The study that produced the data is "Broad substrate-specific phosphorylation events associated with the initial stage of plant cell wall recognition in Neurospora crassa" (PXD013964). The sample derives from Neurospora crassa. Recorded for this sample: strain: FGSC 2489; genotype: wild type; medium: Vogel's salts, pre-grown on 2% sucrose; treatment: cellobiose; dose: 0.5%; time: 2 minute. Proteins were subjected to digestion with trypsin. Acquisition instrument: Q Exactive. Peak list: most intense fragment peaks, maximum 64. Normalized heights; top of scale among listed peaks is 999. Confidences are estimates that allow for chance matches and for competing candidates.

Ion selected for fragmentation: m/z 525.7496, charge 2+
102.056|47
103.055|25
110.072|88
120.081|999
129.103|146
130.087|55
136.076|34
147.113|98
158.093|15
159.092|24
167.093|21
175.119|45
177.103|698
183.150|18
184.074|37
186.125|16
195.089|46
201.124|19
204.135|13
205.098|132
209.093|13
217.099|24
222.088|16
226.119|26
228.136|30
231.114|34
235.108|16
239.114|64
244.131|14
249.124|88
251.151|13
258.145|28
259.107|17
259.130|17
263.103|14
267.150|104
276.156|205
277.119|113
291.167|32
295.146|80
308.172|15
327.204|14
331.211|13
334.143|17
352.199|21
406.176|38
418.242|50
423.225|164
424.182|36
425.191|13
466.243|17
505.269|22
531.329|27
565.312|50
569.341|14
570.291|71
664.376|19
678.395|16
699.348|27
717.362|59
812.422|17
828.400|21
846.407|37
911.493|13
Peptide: unknown